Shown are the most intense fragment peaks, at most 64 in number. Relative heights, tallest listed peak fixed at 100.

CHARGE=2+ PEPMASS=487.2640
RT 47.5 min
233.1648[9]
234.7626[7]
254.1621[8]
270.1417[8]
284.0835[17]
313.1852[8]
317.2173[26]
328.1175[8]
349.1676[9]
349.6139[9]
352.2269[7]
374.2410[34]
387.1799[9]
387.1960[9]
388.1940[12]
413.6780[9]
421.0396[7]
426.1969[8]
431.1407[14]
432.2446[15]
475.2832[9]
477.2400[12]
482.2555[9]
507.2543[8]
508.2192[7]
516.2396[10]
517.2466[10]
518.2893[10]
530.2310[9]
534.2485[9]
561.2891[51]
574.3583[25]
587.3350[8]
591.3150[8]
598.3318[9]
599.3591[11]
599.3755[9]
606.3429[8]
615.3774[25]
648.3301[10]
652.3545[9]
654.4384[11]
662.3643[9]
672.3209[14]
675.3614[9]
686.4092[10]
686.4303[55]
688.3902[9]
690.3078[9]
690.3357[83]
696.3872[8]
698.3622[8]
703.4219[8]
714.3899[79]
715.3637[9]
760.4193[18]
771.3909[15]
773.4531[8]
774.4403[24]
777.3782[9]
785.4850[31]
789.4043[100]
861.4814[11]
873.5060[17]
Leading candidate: ALVEEDGLK [0.99]
Mods: none
Formula: C42H72N10O16
Bond coverage: 5 of 8
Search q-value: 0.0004
Source protein: Methionine aminopeptidase 2 (fma2, O60085)
Residues whose order the peaks leave open: A1-L2, G7-K9
Peak annotations:
233.1648[9] unknown
234.7626[7] unknown
254.1621[8] unknown
270.1417[8] unknown
284.0835[17] unknown
313.1852[8] unknown
317.2173[26] y3
328.1175[8] unknown
349.1676[9] unknown
349.6139[9] unknown
352.2269[7] unknown
374.2410[34] unknown
387.1799[9] unknown
387.1960[9] unknown
388.1940[12] unknown
413.6780[9] unknown
421.0396[7] unknown
426.1969[8] unknown
431.1407[14] internal EEDG
432.2446[15] y4
475.2832[9] unknown
477.2400[12] unknown
482.2555[9] unknown
507.2543[8] unknown
508.2192[7] unknown
516.2396[10] unknown
517.2466[10] unknown
518.2893[10] unknown
530.2310[9] unknown
534.2485[9] unknown
561.2891[51] y5
574.3583[25] unknown
587.3350[8] unknown
591.3150[8] unknown
598.3318[9] unknown
599.3591[11] unknown
599.3755[9] unknown
606.3429[8] unknown
615.3774[25] unknown
648.3301[10] unknown
652.3545[9] unknown
654.4384[11] unknown
662.3643[9] unknown
672.3209[14] y6-H2O
675.3614[9] unknown
686.4092[10] unknown
686.4303[55] unknown
688.3902[9] unknown
690.3078[9] unknown
690.3357[83] y6
696.3872[8] unknown
698.3622[8] unknown
703.4219[8] unknown
714.3899[79] unknown
715.3637[9] unknown
760.4193[18] unknown
771.3909[15] y7-H2O
773.4531[8] unknown
774.4403[24] unknown
777.3782[9] unknown
785.4850[31] unknown
789.4043[100] y7
861.4814[11] unknown
873.5060[17] unknown

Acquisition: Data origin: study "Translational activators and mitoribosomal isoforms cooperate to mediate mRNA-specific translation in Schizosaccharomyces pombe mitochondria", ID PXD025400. The sample derives from Schizosaccharomyces pombe 927. Conditions of this sample: material: mitochondria; extract: anti-cMyc immunoprecipitate. Protease: trypsin. Analysis was carried out on timsTOF Pro.